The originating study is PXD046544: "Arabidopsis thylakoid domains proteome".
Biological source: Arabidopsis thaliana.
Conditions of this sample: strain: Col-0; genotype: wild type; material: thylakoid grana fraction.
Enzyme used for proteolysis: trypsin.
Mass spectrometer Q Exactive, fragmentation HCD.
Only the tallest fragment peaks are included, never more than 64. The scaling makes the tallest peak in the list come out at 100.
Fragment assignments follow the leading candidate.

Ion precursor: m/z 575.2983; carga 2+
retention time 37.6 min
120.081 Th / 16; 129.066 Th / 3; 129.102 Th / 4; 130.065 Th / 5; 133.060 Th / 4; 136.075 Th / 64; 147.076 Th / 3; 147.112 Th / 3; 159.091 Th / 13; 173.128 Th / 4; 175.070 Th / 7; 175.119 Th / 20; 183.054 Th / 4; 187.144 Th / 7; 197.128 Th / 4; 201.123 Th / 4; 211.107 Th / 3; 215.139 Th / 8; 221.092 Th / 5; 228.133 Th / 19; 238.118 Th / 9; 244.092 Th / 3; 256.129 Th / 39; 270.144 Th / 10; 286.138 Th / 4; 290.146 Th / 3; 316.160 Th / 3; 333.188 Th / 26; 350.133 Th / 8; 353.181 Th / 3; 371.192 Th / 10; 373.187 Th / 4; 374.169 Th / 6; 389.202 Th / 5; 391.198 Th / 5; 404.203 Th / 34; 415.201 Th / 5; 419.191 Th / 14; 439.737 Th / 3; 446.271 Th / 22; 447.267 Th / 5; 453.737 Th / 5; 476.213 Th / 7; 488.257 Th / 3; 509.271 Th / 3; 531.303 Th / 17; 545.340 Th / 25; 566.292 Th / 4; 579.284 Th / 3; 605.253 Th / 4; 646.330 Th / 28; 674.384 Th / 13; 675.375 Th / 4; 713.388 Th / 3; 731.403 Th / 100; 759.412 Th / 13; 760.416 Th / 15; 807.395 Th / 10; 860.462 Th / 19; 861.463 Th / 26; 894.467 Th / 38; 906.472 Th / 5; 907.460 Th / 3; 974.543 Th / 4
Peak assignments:
ion	m/z
y1 +R	175.119
y3 +GT	333.188
y4 +I	446.271
y5 +V	545.340
y6 +E	674.384
y7 +G	731.403
y8 +Y	894.467
b2 +(+27.99)-NL	256.129
b3 +Y	419.191
b4 +G	476.213
b5 +E	605.253
y3-NH3	316.160
y7-H2O	713.388
b2-H2O	238.118
a2	228.133
a3	391.198
precursor-H2O 2+	566.292
YG internal	221.092
GEV internal	286.138
YGE internal	350.133
immonium Y	136.075
Assignment: (+27.99)-NLYGEVIGTR
Probability correct: 85%
Mods: formylation on the N-terminus | Monoisotopic mass: 1148.5826 Da | Error: -0.5 ppm | Intensity explained: 56% | Bonds covered: 7 of 9 | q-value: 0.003